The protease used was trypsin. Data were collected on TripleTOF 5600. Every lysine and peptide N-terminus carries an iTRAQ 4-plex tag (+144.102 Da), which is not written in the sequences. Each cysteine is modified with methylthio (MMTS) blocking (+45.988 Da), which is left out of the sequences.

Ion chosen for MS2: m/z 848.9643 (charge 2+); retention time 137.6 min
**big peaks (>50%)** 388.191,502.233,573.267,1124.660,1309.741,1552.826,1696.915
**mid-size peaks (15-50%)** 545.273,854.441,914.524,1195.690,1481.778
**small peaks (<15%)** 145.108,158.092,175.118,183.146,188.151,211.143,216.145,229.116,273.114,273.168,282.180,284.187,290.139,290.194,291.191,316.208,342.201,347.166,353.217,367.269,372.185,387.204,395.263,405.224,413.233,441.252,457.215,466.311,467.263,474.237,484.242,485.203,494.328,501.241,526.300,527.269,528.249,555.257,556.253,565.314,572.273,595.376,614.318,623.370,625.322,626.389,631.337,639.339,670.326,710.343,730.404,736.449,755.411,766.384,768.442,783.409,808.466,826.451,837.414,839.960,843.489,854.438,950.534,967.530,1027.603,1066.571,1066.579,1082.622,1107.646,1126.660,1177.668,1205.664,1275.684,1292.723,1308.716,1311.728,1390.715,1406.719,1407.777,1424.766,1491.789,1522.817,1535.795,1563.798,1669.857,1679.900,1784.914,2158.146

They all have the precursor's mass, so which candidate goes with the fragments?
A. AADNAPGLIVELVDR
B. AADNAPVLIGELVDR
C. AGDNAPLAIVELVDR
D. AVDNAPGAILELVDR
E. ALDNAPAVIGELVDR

Option C, AGDNAPLAIVELVDR. How many b and y ions match? 11 for A, 9 for B, 23 for C, 8 for D and 7 for E.

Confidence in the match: almost certain, 99%
Annotation:
cleaved tag 145.108
y1-NH3 158.092
y1 175.118
int(PL-CO) 183.146
a1 188.151
int(PL) 211.143
b1 216.145
int(VE) 229.116
y2-NH3 273.114
b2 273.168
int(APL) 282.180
y2 290.139
int(IVE) 342.201
int(APLA) 353.217
y3-NH3 372.185
b3 388.191
int(PLAI) 395.263
a4 474.237
b4-NH3 485.203
int(PLAIV) 494.328
b4 502.233
a5 545.273
b5-H2O 555.257
b5-NH3 556.253
b5 573.267
y5-NH3 614.318
int(PLAIVE) 623.370
y5 631.337
b6 670.326
y6 730.404
a7 755.411
b7-NH3 766.384
b7 783.409
y7-NH3 826.451
b8-NH3 837.414
p-H2O++ 839.960
y7 843.489
b8 854.441
y8 914.524
b9 967.530
y9 1027.603
b10 1066.579
y10-NH3 1107.646
y10 1124.660
y11-H2O 1177.668
y11 1195.690
y12-NH3 1292.723
b12 1308.716
y12 1309.741
b13 1407.777
y13 1424.766
y14 1481.778
b14 1522.817
p 1696.915